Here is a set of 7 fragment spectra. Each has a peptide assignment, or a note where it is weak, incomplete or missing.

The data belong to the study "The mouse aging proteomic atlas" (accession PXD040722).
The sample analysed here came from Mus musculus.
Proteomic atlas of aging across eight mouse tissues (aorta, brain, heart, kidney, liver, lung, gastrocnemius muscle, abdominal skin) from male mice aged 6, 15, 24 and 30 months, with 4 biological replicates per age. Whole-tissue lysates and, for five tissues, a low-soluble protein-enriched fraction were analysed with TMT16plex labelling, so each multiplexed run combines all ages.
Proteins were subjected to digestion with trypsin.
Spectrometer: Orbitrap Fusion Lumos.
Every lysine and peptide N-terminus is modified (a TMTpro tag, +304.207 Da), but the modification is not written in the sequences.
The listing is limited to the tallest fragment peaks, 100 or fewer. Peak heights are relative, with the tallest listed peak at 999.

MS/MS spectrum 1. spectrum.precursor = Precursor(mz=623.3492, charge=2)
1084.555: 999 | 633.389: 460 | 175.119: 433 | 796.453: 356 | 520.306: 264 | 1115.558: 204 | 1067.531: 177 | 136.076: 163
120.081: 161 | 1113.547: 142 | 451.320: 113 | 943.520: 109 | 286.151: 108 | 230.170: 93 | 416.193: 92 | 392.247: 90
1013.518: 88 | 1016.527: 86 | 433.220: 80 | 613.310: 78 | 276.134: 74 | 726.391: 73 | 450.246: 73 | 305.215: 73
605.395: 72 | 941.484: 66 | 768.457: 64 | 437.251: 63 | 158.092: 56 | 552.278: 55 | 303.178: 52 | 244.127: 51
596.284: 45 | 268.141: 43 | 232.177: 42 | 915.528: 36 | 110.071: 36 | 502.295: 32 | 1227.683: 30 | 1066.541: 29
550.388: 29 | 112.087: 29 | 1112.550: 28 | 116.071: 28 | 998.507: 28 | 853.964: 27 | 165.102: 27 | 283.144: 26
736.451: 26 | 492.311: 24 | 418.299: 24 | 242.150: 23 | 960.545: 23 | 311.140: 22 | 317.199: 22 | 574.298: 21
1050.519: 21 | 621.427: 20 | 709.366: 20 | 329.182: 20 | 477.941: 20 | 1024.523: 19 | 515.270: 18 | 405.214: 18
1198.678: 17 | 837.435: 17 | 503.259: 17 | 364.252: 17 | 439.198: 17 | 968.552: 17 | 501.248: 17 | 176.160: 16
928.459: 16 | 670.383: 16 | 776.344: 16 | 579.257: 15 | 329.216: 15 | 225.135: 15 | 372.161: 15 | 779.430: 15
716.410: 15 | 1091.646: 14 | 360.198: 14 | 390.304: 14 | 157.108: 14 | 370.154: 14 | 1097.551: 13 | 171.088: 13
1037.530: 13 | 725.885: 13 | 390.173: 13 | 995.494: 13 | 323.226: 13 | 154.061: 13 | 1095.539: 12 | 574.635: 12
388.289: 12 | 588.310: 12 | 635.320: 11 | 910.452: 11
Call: LTNYFQR
Reliability: tentative, 50%
Alternatives: other - tentative, 50%
Marked peaks: 112.087 -> imm R-NH3; 120.081 -> imm F; 136.076 -> imm Y; 157.108 -> y1-H2O; 158.092 -> y1-NH3; 175.119 -> y1; 286.151 -> y2-NH3; 303.178 -> y2; 305.215 -> tag ion; 390.304 -> a1; 418.299 -> b1; 433.220 -> y3-NH3; 439.198 -> internal-YFQ; 450.246 -> y3; 596.284 -> y4-NH3; 605.395 -> a3; 613.310 -> y4; 633.389 -> b3; 768.457 -> a4; 779.430 -> b4-NH3; 796.453 -> b4; 915.528 -> a5; 943.520 -> b5

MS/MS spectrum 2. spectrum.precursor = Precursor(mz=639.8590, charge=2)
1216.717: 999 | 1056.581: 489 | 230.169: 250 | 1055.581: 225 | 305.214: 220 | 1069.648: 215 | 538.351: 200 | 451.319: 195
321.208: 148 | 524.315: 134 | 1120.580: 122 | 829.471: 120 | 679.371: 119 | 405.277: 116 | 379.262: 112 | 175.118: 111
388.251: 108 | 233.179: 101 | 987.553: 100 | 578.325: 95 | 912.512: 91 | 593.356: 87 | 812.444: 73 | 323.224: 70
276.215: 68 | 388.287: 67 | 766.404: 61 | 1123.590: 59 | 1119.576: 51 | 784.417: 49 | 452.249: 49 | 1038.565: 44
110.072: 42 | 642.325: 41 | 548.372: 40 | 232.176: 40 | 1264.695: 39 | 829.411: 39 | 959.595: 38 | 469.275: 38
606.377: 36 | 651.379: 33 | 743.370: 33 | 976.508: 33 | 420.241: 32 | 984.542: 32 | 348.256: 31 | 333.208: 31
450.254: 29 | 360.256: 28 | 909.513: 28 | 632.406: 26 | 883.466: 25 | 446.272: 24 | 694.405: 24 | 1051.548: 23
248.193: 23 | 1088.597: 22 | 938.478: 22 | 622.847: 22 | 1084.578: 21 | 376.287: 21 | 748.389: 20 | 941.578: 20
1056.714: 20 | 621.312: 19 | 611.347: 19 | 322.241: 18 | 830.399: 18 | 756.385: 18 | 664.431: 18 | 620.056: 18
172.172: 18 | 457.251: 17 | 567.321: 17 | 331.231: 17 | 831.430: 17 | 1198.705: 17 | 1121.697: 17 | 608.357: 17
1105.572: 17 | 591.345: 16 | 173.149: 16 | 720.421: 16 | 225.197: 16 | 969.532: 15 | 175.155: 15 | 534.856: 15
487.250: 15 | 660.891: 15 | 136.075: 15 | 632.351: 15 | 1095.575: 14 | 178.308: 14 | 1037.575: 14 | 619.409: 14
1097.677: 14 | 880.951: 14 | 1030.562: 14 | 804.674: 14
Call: no peptide assigned

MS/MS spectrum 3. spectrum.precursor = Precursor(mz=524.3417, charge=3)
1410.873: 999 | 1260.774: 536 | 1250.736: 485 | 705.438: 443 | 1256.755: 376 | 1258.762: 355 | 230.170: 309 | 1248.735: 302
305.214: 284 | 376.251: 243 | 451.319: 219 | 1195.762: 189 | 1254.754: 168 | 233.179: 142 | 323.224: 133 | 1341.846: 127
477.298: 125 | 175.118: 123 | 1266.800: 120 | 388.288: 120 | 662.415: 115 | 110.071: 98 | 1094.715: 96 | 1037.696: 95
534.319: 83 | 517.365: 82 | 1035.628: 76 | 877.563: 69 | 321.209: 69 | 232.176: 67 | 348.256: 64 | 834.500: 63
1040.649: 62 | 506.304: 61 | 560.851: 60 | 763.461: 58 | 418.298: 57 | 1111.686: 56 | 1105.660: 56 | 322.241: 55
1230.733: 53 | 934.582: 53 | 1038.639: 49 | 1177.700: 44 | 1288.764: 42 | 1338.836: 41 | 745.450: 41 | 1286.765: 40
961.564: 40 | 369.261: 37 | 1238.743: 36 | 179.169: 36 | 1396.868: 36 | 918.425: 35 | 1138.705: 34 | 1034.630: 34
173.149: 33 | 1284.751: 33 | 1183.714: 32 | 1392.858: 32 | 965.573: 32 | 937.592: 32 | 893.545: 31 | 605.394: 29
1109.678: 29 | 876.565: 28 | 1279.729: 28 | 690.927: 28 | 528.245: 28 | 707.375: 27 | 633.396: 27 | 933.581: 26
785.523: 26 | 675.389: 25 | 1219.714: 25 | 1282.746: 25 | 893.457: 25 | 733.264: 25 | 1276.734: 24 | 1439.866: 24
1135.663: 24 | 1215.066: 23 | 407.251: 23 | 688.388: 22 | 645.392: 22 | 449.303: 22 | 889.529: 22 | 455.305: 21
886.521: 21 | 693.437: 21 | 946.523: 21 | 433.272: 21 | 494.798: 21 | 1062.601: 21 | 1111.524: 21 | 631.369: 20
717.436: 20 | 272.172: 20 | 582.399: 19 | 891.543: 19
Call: ATGPGKK
Reliability: leaning, 80%
Alternatives: other - doubtful, 20%
Marked peaks: 305.214 -> tag ion; 348.256 -> a1; 376.251 -> b1; 449.303 -> a2; 451.319 -> y1; 477.298 -> b2; 534.319 -> b3; 560.851 -> b6++; 631.369 -> b4; 688.388 -> b5; 1037.696 -> y4; 1094.715 -> y5; 1195.762 -> y6

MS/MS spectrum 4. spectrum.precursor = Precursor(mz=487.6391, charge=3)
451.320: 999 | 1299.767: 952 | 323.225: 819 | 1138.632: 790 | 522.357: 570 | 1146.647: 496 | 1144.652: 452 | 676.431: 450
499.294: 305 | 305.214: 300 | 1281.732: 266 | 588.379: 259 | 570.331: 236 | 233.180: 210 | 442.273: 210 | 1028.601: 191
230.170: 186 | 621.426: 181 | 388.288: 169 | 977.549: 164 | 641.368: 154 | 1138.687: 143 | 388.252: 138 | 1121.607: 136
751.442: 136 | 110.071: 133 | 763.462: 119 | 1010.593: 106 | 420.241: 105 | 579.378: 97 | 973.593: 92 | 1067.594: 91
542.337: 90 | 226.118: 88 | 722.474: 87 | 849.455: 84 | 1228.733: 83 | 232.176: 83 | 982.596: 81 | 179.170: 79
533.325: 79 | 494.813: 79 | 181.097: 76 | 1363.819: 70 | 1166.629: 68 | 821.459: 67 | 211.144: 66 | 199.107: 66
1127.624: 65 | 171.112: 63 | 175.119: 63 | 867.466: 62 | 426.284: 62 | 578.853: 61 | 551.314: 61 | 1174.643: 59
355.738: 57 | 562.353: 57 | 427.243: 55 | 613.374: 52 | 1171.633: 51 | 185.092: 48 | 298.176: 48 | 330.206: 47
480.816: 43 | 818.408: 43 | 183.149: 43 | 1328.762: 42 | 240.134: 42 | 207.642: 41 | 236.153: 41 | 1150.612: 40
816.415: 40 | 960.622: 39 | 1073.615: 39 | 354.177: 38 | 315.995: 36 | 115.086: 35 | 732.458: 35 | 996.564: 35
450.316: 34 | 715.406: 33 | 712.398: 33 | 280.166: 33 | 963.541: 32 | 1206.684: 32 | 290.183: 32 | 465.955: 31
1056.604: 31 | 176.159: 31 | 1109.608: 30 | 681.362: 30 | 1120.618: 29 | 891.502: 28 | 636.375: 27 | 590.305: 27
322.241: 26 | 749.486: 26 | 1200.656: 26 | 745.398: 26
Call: no peptide assigned

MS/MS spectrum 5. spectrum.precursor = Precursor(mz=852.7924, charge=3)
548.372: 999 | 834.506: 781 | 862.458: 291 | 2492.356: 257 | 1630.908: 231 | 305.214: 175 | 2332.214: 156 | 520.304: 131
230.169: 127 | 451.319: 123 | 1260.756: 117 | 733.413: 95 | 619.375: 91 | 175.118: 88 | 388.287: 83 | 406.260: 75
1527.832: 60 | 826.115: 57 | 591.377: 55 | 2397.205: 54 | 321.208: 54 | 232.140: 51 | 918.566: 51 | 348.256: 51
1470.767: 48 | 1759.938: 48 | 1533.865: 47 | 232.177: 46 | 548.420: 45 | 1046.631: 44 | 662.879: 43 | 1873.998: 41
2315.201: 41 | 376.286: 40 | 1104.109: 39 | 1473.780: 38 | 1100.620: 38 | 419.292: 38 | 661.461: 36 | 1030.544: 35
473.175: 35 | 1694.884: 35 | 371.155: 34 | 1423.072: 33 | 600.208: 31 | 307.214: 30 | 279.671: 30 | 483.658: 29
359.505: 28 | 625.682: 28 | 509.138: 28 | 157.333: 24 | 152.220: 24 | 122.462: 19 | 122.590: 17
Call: TNVNEPASDTLQEVKM[Oxidation]R
Reliability: fairly confident, 90%
Theoretical neutral mass: 2555.3510 Da
Error: +1.7 ppm
Bond coverage: 8 of 16
Taxon: Mus musculus
Marked peaks: 175.118 -> y1; 305.214 -> tag ion; 406.260 -> b1; 520.304 -> b2; 591.377 -> a3; 619.375 -> b3; 662.879 -> y8++; 733.413 -> b4; 862.458 -> b5; 918.566 -> y5-CH4SO; 1030.544 -> b7; 1260.756 -> y8-CH4SO; 1630.908 -> y12-CH4SO; 1759.938 -> y13-CH4SO

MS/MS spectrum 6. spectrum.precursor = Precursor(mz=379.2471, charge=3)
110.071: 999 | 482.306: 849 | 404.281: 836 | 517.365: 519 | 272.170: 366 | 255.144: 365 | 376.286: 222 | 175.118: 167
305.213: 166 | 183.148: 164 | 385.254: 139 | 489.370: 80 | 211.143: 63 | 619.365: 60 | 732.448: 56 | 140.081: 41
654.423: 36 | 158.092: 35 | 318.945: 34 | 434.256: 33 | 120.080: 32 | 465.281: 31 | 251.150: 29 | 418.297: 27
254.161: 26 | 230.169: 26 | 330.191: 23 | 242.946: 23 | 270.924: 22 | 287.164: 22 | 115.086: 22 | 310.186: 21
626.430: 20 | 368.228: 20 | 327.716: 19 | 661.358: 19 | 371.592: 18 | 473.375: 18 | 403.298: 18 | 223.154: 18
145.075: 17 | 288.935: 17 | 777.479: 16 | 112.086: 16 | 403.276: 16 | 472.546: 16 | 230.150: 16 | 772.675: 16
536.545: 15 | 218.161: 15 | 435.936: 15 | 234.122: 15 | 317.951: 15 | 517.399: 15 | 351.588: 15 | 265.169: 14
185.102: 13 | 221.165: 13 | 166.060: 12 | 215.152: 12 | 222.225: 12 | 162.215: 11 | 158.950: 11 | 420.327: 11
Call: no peptide assigned

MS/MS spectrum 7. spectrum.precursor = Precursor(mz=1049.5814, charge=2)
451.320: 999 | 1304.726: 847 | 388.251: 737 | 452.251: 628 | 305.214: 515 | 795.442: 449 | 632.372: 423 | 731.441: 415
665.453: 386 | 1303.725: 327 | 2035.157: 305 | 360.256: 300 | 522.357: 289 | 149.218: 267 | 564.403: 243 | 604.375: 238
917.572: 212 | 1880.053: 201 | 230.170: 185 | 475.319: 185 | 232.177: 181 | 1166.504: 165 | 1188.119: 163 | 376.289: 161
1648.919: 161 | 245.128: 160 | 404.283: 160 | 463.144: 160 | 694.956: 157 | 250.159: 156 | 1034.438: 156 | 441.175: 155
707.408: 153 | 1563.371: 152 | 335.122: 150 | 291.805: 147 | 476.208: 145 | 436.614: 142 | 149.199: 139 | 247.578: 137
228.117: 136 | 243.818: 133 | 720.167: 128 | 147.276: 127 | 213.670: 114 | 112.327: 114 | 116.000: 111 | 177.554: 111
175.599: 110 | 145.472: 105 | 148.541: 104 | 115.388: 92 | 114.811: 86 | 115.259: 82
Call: M[Oxidation]PFVPTNYYTLK
Reliability: leaning, 75%
Alternatives: other - doubtful, 25%
Marked peaks: 305.214 -> tag ion; 441.175 -> internal-NYY; 451.320 -> y1; 452.251 -> b1; 564.403 -> y2; 632.372 -> b3-CH4SO; 665.453 -> y3; 731.441 -> b4-CH4SO; 795.442 -> b4; 1303.725 -> y8